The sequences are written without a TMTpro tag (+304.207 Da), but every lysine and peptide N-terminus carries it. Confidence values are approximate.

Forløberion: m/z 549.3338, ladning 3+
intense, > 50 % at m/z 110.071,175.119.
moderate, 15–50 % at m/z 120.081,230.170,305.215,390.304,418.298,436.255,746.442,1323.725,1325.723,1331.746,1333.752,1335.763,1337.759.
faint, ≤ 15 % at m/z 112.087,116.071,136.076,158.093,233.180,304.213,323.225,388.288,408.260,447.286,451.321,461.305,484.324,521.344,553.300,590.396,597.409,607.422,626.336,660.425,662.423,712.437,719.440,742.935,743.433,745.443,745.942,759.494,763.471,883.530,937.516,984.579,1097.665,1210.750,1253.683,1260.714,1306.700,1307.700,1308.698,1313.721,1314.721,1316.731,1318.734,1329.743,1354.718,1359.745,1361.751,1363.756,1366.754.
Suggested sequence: MILTFEKR
Confidence: 99%
Alternatives: n/a
Mods: only the fixed ones
Elemental formula: C63[13C]14H130N14[15N]4O18S
Share of listed intensity explained: 32%
Bond coverage: 6 of 7
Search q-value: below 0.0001
Order taken from the database: F5-E6
What each peak is: [(112.087, "imm R-NH3"), (120.081, "imm F"), (158.093, "y1-NH3"), (175.119, "y1"), (304.213, "y2++"), (305.215, "tag ion"), (408.260, "a1"), (436.255, "b1"), (521.344, "a2"), (590.396, "y2-NH3"), (607.422, "y2"), (662.423, "b3"), (719.440, "y3-NH3"), (763.471, "b4"), (883.530, "y4"), (984.579, "y5"), (1097.665, "y6"), (1210.750, "y7")]

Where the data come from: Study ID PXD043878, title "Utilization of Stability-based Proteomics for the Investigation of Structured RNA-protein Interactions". Species sampled: Homo sapiens. Recorded for this sample: strain: LNCaP; material: nuclear lysate. Proteins were cut into peptides with trypsin. Mass spectrometer: Orbitrap Exploris 480. Fragmentation method: HCD.